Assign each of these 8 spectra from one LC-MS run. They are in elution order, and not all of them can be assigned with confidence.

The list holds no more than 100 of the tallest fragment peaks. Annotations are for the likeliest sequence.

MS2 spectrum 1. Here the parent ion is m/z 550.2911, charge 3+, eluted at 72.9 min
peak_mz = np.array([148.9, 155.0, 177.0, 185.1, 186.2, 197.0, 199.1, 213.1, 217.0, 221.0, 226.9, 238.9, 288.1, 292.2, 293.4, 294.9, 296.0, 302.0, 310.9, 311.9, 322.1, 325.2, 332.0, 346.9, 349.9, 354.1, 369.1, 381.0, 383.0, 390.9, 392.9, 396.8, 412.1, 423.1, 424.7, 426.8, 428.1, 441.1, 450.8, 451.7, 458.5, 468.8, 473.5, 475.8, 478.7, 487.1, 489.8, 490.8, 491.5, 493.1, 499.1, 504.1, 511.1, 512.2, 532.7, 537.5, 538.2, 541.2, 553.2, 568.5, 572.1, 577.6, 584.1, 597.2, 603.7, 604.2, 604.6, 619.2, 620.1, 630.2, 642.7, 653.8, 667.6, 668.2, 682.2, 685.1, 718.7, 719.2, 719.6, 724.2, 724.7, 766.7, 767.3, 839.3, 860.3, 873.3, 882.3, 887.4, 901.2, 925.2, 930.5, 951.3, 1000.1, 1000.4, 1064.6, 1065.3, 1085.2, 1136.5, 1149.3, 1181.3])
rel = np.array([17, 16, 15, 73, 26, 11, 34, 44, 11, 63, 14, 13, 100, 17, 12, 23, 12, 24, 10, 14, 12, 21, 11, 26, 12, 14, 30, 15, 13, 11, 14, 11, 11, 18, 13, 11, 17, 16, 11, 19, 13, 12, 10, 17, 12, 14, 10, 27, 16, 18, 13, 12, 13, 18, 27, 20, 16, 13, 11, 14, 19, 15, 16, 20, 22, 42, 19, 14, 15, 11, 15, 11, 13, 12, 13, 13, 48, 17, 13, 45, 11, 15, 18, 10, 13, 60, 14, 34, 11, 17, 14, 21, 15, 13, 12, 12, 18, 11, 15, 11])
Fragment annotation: {"y2 +LR": 288.1, "y5 +TDD": 619.2, "y8 +M(+15.99)GK": 951.3, "y9 +I": 1064.6, "y9^2+": 532.7, "y10^2+ +A": 568.5, "y11^2+ +A": 604.2, "y13^2+ +TE": 718.7, "b2 +VL": 213.1, "b8^2+": 423.1, "b9^2+ +G": 451.7, "a2": 185.1}
Sequence: VLTEAAIM(+15.99)GKTDDLR
Probability correct: 99%

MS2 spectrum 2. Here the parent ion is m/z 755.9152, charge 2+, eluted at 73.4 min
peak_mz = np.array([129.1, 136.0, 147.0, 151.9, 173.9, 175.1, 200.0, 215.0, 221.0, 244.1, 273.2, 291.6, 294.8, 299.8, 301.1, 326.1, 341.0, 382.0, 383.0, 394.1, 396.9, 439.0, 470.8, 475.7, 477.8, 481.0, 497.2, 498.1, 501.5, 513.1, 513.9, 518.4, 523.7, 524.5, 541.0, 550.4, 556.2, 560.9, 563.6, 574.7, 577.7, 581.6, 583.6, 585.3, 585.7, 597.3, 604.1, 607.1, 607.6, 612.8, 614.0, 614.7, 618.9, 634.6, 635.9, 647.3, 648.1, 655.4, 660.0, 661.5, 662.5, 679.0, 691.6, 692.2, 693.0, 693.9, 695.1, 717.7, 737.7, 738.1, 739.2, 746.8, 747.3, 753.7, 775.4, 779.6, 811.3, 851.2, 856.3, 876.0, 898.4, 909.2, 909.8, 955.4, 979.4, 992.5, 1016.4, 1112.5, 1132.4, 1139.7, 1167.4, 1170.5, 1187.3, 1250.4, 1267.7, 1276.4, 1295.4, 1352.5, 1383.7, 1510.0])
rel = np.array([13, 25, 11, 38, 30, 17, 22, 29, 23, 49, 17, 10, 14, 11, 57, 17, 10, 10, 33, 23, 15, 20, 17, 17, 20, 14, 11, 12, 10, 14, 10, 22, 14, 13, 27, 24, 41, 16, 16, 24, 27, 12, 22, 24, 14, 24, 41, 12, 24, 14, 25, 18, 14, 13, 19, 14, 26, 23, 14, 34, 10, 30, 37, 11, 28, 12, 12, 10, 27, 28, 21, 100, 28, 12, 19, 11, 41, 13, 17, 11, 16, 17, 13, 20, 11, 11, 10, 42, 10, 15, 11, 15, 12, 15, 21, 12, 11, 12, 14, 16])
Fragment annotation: {"y1 +K": 147.0, "y2 +P": 244.1, "y3 +G": 301.1, "y6 +PGT": 556.2, "y8 +RV": 811.3, "y9 +S": 898.4, "y11 +DV": 1112.5, "y14^2+ +LGV": 691.6, "b8": 856.3, "b9 +V": 955.4, "b13": 1267.7, "a2": 215.0, "precursor-18^2+": 746.8}
Sequence: ELGVDVSRVPGTGPK
Probability correct: 99%

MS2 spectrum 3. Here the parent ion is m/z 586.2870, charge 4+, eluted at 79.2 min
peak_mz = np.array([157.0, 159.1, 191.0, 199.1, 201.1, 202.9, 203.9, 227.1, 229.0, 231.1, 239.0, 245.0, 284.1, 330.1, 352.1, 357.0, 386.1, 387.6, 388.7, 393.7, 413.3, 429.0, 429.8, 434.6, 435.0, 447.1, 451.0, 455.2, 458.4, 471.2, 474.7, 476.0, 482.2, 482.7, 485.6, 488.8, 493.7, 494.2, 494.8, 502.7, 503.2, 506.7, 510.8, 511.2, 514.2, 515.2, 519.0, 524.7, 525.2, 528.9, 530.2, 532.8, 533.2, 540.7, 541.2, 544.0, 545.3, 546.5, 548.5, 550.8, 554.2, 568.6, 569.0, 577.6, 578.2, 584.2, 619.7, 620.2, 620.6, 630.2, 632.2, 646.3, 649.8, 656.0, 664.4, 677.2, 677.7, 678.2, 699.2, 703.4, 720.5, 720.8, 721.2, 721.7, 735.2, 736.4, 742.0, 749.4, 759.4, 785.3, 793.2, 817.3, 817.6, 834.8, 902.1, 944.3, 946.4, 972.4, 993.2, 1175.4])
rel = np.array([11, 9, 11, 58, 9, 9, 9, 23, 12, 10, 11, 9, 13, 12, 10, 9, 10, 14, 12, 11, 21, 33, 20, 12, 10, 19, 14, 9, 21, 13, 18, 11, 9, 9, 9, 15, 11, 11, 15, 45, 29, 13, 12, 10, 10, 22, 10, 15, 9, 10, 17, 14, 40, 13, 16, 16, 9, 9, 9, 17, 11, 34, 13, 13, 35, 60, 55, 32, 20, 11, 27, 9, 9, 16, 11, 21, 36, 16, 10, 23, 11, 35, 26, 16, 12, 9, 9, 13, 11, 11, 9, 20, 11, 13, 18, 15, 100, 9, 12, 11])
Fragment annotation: {"y9^2+": 502.7, "y10^2+ +Y": 584.2, "y11^2+ +A": 619.7, "y12^2+ +D": 677.7, "y13^2+ +S": 720.8, "y14^2+ +E": 785.3, "b11": 1175.4, "a2": 201.1, "b2 or b4^2+": 229.0}
Sequence: VEKVSDDESDAYFATRPLGSR
Probability correct: 99%

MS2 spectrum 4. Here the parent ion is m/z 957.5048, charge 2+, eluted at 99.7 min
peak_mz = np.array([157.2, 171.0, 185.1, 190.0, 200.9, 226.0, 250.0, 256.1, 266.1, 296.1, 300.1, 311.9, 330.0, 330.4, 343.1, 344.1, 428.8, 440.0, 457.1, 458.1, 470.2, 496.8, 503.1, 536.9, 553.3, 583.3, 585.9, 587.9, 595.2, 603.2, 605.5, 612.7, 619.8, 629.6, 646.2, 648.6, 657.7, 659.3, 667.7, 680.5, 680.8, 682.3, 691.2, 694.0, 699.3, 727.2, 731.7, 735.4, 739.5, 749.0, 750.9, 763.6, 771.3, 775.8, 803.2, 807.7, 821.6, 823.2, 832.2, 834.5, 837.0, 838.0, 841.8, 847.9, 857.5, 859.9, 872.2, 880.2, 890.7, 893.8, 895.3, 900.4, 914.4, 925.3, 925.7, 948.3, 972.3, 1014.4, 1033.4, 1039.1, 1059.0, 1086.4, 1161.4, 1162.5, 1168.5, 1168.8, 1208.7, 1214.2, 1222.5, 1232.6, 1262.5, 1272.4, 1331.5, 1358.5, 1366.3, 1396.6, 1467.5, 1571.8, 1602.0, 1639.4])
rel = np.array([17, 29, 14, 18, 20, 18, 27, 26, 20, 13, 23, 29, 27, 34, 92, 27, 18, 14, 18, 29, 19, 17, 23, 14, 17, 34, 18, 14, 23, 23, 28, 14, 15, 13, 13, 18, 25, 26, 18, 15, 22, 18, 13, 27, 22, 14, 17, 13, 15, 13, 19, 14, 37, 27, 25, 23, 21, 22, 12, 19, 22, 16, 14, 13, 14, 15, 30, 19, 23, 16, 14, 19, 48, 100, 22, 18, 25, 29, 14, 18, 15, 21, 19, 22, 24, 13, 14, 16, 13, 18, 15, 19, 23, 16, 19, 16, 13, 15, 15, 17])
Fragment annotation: {"y3 +PAR": 343.1, "y4 +D": 458.1, "y7 +ALE": 771.3, "y9 +KD": 1014.4, "y10 +M(+15.99)": 1161.4, "y11 +A": 1232.6, "y12 +V": 1331.5, "y16^2+": 857.5, "b2 +EA": 200.9, "b3 +V": 300.1, "b5 +LG": 470.2, "b6 +L": 583.3, "b7 +V": 682.3, "b9 +AM(+15.99)": 900.4, "b15": 1571.8, "b8-18": 735.4}
Sequence: EAVLGLVAM(+15.99)KDALEDPAR
Probability correct: 99%

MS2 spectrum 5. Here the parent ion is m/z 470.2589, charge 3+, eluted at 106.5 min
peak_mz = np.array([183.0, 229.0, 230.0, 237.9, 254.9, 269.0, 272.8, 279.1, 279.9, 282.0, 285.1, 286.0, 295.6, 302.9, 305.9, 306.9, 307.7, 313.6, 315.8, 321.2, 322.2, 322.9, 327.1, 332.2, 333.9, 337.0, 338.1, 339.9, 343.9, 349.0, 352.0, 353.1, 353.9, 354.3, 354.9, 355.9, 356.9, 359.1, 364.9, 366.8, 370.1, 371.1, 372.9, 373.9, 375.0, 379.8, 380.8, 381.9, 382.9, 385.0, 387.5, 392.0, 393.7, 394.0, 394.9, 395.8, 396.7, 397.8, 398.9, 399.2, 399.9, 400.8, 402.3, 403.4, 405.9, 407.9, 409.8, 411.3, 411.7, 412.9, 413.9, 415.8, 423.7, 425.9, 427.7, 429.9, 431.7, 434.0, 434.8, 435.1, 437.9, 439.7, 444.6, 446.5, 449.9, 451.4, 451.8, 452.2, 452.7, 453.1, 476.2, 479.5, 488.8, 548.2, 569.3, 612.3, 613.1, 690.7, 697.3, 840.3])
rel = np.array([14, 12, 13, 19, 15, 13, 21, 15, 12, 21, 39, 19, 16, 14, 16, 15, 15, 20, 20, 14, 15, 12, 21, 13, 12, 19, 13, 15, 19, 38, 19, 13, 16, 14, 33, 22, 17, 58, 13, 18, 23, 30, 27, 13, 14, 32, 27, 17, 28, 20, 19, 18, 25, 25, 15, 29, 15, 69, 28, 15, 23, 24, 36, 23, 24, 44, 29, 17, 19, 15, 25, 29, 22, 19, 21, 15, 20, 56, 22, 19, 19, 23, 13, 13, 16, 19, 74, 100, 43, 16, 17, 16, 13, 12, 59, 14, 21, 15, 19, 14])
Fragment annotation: {"y3 +LAR": 359.1, "y5 +PL": 569.3, "y5^2+": 285.1, "y7^2+ +ID": 399.2, "b3 +M(+15.99)LH": 397.8, "b5 +VD": 612.3, "b7 +ID": 840.3}
Sequence: M(+15.99)LHVDIDPLLAR
Probability correct: 80%

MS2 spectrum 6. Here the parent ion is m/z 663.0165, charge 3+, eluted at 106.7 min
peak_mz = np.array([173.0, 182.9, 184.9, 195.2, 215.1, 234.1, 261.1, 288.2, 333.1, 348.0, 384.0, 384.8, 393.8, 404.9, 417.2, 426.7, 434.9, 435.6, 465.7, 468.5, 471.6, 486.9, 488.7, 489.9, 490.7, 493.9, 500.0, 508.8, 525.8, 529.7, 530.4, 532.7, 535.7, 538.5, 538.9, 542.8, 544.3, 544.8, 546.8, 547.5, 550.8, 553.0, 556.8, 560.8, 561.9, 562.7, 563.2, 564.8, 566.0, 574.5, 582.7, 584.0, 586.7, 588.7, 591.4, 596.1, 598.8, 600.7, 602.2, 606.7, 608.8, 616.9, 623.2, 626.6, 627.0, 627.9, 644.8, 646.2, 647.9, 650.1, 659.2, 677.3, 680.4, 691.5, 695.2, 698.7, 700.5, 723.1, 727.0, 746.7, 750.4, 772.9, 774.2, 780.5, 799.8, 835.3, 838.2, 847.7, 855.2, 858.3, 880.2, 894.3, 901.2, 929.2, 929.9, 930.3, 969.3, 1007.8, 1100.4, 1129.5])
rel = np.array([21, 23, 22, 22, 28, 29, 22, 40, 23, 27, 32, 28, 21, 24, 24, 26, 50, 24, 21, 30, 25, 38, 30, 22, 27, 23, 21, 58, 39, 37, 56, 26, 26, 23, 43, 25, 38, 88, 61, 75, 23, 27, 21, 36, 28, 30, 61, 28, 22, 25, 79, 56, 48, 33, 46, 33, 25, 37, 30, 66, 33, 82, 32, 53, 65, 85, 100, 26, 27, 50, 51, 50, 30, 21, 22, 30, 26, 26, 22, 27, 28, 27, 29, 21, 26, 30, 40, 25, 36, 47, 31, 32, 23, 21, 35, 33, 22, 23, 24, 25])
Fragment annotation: {"y2 +LR": 288.2, "y4 +EL": 530.4, "y5 +E": 659.2, "y7 +KA": 858.3, "y13^2+": 723.1, "y15^2+ +TE": 838.2, "y16^2+ +L": 894.3, "y17^2+ +A": 929.9, "b8^2+": 393.8, "b9 +D": 901.2, "b11 +LD": 1129.5, "b15^3+": 529.7}
Sequence: KALTEADGDLDKAEELLR
Probability correct: 90%

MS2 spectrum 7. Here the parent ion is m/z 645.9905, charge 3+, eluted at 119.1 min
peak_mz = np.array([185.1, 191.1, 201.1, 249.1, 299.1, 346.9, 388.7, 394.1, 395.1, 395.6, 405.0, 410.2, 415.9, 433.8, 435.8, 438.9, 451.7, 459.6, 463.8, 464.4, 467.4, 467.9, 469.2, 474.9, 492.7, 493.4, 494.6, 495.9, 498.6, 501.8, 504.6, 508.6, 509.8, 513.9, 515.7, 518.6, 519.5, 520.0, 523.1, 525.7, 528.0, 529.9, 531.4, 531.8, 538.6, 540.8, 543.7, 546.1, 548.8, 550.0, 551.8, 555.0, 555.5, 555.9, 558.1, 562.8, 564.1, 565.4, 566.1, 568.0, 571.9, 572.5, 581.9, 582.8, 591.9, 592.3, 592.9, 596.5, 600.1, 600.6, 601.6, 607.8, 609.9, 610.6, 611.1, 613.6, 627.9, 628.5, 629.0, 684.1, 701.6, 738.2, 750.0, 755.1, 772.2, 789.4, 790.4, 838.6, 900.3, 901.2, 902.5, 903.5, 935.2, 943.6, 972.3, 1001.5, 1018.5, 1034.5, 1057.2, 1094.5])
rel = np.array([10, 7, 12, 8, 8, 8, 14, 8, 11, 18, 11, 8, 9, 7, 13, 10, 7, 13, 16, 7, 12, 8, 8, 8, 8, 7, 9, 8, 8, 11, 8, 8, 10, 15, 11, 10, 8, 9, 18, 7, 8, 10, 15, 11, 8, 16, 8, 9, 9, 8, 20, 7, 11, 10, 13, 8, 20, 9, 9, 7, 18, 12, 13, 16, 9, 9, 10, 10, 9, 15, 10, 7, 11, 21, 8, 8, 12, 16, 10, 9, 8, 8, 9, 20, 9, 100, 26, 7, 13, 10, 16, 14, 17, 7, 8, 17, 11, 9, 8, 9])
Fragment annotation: {"y6": 789.4, "y7 +L": 902.5, "y7^2+": 451.7, "y8 +V": 1001.5, "y9^2+ +Y": 582.8, "b8": 772.2, "b9 +Y": 935.2, "b10 +V": 1034.5, "y6 13C": 790.4}
Sequence: TNQADNGAYVLPFEQLR
Probability correct: 99%

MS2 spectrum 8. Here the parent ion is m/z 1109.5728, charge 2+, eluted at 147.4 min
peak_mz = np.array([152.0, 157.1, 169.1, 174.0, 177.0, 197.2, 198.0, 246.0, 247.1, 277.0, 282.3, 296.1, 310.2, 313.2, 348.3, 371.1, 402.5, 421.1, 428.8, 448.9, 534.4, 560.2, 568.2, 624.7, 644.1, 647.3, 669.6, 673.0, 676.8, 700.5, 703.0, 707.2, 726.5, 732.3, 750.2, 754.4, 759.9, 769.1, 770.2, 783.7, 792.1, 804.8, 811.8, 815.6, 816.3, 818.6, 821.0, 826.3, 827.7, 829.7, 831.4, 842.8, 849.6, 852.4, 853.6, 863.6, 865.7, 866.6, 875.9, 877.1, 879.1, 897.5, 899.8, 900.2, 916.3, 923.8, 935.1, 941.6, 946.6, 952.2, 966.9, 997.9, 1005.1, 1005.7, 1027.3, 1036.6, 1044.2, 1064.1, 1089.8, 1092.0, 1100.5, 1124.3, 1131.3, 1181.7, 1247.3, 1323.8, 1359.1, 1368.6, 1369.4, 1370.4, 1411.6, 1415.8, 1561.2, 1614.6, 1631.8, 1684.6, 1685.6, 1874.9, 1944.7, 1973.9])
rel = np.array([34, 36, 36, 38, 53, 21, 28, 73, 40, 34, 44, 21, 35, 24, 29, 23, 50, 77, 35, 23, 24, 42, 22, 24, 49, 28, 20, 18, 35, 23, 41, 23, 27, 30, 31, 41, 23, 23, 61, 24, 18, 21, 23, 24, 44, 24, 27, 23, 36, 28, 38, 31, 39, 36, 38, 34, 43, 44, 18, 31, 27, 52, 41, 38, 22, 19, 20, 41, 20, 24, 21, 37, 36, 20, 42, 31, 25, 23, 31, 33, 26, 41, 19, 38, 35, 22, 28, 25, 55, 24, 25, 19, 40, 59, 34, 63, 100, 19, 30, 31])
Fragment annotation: {"y2 +VK": 246.0, "y6": 560.2, "y7 +F": 707.2, "y12": 1369.4, "y15 +ADE": 1684.6, "y15^2+": 842.8, "b4": 421.1, "b5 +I": 534.4, "b14^2+": 829.7, "b19^2+": 1036.6, "b8-18": 831.4, "precursor-18^2+": 1100.5, "y12 13C": 1370.4}
Sequence: (-17.03)-QIPVIADEYVDREFGTGVVK
Probability correct: 99%

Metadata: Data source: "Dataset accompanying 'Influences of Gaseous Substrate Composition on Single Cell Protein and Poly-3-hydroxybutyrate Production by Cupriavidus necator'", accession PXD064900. Sample species: Cupriavidus necator H16. Sample details: strain: H16 (ATCC 17699); material: cell pellet; medium: defined minimal medium DSM 55 modified. Cleaved with trypsin. These spectra were measured on Orbitrap Fusion Lumos. Fragment m/z values are accurate only to about 0.5.